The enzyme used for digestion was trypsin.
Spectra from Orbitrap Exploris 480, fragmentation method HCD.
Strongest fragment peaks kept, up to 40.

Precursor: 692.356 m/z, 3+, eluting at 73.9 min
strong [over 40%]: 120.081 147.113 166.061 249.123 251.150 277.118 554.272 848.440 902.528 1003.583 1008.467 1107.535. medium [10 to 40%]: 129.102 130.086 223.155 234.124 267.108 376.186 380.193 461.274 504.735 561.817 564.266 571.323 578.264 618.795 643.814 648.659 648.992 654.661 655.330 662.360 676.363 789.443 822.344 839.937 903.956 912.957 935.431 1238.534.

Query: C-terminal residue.
K = lysine.

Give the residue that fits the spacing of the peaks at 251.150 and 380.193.
Delta = 129.043; match: glutamate (E) (residue mass 129.043).

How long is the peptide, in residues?
Residues: 18.

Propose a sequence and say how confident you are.
IHEYSSFAHTLLSQNSLK
Estimated probability: 0.99

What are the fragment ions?
mz,ion
147.113,y(1) +K
461.274,y(4) +NSL
676.363,y(6) +SQ
789.443,y(7) +L
902.528,y(8) +L
1003.583,y(9) +T
848.440,y(15)^2
912.957,y(16)^2 +E
654.661,y(17)^3 +H
251.150,b(2) +IH
380.193,b(3) +E
935.431,b(8)
643.814,b(11)^2 +HTL
129.102,y(1)-H2O
130.086,y(1)-NH3
571.323,y(5)-H2O
561.817,y(10)-H2O^2
839.937,y(15)-NH3^2
903.956,y(16)-H2O^2
578.264,b(10)-H2O^2
223.155,a(2)
267.108,internal HE
120.081,imm(F)